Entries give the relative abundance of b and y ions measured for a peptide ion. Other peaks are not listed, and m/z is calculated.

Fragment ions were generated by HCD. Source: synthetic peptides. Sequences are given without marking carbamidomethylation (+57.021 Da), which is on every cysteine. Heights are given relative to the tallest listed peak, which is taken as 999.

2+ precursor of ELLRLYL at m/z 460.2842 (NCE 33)
132.102 <418> y1
243.134 <60> b2
295.165 <149> y2
512.319 <134> b4
564.350 <388> y4
625.403 <89> b5
677.434 <999> y5
788.466 <149> b6
790.519 <119> y6

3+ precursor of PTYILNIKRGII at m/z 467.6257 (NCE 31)
132.102 <260> y1
199.108 <220> b2
362.171 <100> b3
407.269 <70> y7(2+)
458.309 <130> y4
463.811 <360> y8(2+)
475.255 <110> b4
520.353 <370> y9(2+)
586.404 <360> y5
588.339 <70> b5
601.885 <729> y10(2+)
652.408 <999> y11(2+)
699.488 <140> y6
813.531 <470> y7
926.615 <460> y8
1039.699 <140> y9

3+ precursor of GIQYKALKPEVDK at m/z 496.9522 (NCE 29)
147.113 <239> y1
171.113 <445> b2
262.140 <141> y2
294.155 <717> y5(2+)
299.171 <271> b3
358.203 <109> y6(2+)
361.208 <152> y3
414.745 <22> y7(2+)
450.263 <98> y8(2+)
451.777 <11> b8(2+)
462.235 <43> b4
490.251 <65> y4
500.303 <11> b9(2+)
514.311 <239> y9(2+)
564.824 <11> b10(2+)
587.304 <945> y5
590.330 <22> b5
595.843 <640> y10(2+)
659.872 <999> y11(2+)
661.367 <87> b6
671.872 <141> b12(2+)
715.398 <130> y6
716.414 <43> y12(2+)
774.451 <130> b7
828.483 <54> y7
899.520 <130> y8
902.546 <22> b8
1027.615 <43> y9

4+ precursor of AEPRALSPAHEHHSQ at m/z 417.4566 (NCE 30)
147.076 <180> y1
201.087 <330> b2
234.108 <240> y2
371.167 <130> y3
387.668 <160> y6(2+)
423.186 <10> y7(2+)
471.712 <80> y8(2+)
478.573 <20> b13(3+)
489.580 <999> y13(3+)
508.226 <100> y4
515.228 <40> y9(2+)
532.594 <60> y14(3+)
637.269 <100> y5
774.328 <70> y6
822.447 <20> b8
845.365 <20> y7

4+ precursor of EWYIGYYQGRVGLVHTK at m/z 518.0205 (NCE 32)
147.113 <70> y1
193.113 <20> y3(2+)
248.160 <170> y2
316.129 <130> b2
385.219 <100> y3
419.907 <110> y11(3+)
474.261 <60> y12(3+)
479.193 <50> b3
483.796 <390> y9(2+)
484.288 <270> y4
547.825 <629> y10(2+)
629.357 <999> y11(2+)
649.298 <50> b5
710.888 <140> y12(2+)
739.399 <829> y13(2+)
795.941 <80> y14(2+)
812.361 <20> b6

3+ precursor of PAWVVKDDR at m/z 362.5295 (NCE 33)
169.097 <260> b2
175.119 <460> y1
267.138 <40> y4(2+)
290.146 <999> y2
316.672 <40> y5(2+)
355.176 <579> b3
366.206 <70> y6(2+)
405.173 <509> y3
454.245 <140> b4
459.246 <80> y7(2+)
494.764 <30> y8(2+)
533.268 <529> y4
632.336 <599> y5
731.405 <480> y6

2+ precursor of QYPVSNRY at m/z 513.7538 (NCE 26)
182.081 <30> y1
292.129 <170> b2
368.193 <719> y6(2+)
423.217 <20> b7(2+)
449.725 <30> y7(2+)
452.225 <30> y3
539.257 <250> y4
638.326 <90> y5
735.378 <999> y6
898.442 <10> y7

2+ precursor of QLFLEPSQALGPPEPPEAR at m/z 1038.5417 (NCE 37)
175.119 <120> y1
242.150 <340> b2
246.156 <210> y2
389.218 <430> b3
472.251 <40> y4
502.302 <30> b4
569.304 <999> y5
631.345 <30> b5
698.347 <20> y6
795.400 <60> y7
892.452 <290> y8
949.474 <380> y9
1062.558 <180> y10
1133.595 <120> y11
1261.654 <30> y12
1348.686 <50> y13
1445.738 <669> y14
1574.781 <80> y15
1687.865 <50> y16
1834.933 <20> y17

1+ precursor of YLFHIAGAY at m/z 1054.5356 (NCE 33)
182.081 <20> y1
277.155 <110> b2
381.177 <20> y4
424.223 <40> b3
494.261 <30> y5
561.282 <999> b4
631.320 <190> y6
674.366 <470> b5
745.403 <220> b6
778.388 <60> y7
802.425 <120> b7
873.462 <140> b8
891.472 <10> y8